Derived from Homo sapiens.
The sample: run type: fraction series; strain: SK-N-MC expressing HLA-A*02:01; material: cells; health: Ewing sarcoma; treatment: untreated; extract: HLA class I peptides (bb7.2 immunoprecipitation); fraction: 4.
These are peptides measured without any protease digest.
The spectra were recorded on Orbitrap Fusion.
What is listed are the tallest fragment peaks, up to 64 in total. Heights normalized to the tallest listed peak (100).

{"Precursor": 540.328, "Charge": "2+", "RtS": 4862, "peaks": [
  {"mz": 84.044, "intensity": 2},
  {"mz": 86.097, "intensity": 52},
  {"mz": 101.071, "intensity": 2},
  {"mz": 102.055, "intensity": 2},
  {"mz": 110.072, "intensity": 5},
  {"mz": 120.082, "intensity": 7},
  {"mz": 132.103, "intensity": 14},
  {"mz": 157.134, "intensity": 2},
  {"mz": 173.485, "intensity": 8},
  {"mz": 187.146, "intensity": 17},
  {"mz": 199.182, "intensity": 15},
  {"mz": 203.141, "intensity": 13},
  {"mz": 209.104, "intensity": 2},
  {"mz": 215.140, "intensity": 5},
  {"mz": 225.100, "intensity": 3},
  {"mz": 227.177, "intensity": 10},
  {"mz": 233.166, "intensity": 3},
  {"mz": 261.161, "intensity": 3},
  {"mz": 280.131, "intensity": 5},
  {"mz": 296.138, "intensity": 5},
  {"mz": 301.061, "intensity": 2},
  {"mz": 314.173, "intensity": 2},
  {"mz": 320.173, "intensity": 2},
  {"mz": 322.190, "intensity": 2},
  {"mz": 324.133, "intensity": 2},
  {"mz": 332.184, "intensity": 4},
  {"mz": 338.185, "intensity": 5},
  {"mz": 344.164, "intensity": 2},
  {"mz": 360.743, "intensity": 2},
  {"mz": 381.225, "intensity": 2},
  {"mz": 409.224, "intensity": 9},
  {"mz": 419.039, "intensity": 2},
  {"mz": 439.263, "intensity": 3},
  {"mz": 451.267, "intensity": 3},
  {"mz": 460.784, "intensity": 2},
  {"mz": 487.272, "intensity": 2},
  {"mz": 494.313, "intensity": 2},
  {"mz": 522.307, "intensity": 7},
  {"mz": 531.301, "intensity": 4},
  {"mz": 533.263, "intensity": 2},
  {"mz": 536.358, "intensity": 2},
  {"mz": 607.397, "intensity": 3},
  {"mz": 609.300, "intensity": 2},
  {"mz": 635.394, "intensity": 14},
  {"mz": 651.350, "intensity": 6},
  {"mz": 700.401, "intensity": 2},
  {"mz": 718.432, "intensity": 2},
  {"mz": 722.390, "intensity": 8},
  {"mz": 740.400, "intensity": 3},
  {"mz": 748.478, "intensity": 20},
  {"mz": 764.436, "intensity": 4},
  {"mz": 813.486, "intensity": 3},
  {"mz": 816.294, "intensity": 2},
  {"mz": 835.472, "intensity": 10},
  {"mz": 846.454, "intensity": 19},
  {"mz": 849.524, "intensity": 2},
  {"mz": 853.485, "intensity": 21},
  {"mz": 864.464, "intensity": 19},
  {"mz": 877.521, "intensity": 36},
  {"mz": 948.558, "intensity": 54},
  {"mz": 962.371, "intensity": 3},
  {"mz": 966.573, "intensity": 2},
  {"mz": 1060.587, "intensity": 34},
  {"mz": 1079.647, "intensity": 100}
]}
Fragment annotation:
132.10 → y1+ +L
203.14 → y2+ +A
332.18 → y3+ +E
740.40 → y7+
853.49 → y8+ +I
966.57 → y9+ +L
227.18 → b2+ +LL
635.39 → b6+
748.48 → b7+ +I
877.52 → b8+ +E
439.26 → b8++
948.56 → b9+ +A
314.17 → y3-H2O+
722.39 → y7-H2O+
835.47 → y8-H2O+
199.18 → a2+
607.40 → a6+
849.52 → a8+
1079.65 → precursor+
209.10 → int HA
225.10 → int SH
296.14 → int SHA
320.17 → int ISH-H2O
322.19 → int HAI
338.19 → int ISH
409.22 → int ISHA
451.27 → int LISH
84.04 → imm E-H2O
86.10 → imm L/I
102.06 → imm E
110.07 → imm H
Peptide matches:
#1 LLISHAIEAL, probability 99%
Chemical formula: C50H86N12O14
Cleavages seen: 7 of 9
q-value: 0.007
Order not shown by the fragments: S4-A6